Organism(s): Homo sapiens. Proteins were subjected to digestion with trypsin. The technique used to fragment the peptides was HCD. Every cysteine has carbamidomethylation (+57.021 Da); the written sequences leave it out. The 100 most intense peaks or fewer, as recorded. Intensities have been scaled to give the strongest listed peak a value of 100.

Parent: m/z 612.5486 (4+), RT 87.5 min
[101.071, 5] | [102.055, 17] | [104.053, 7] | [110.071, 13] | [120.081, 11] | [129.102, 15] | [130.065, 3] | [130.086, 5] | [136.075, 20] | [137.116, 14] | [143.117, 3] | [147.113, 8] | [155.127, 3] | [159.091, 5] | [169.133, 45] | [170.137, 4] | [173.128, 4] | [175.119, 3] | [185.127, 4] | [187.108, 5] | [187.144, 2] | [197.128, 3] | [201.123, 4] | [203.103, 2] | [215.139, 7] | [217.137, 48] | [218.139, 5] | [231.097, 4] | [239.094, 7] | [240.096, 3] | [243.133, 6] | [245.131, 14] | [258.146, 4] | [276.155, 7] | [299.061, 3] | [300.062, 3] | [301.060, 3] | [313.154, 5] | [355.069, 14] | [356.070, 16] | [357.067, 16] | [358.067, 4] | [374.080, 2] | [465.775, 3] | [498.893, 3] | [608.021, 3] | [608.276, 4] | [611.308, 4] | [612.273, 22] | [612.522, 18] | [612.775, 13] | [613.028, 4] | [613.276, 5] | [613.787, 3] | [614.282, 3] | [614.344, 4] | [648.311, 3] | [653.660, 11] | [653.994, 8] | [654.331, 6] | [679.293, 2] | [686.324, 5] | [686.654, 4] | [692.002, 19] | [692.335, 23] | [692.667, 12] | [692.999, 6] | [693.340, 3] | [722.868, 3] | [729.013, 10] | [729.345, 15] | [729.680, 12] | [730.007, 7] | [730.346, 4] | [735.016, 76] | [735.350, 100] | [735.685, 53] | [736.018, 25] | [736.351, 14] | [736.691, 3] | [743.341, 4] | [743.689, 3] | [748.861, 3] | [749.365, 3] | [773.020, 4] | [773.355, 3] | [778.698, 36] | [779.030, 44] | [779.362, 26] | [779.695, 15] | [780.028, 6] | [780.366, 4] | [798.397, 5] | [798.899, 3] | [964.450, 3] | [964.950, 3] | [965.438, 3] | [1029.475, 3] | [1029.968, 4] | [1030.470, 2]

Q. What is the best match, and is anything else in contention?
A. LMEN[Deamidated]GRWDEANAEKQRLEEK (highly likely)

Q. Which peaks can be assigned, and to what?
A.
101.071: Imm-Q
102.055: Imm-E
104.053: Imm-M
129.102: y1-H2O
130.086: y1-NH3
147.113: y1
159.091: Imm-W
203.103: y3^2
217.137: a2
218.139: a2 iso1
245.131: b2
258.146: y2-H2O
276.155: y2
465.775: y7^2
653.660: y16^3
653.994: y16^3 iso1
654.331: y16^3 iso2
692.002: y17^3
692.335: y17^3 iso1
692.667: y17^3 iso2
692.999: y17^3 iso3
722.868: y12^2
735.016: y18^3
735.350: y18^3 iso1
735.685: y18^3 iso2
736.018: y18^3 iso3
778.698: y19^3
779.030: y19^3 iso1
779.362: y19^3 iso2
779.695: y19^3 iso3
965.438: b16^2

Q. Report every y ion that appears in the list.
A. y1, y2, y3, y7, y12, y16, y17, y18 and y19.

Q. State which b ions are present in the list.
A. b2 and b16.

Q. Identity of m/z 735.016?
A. You are looking at y18^3 at m/z 735.016, which corresponds to the last 18 residues (ENGRWDEANAEKQRLEEK), charge 3+.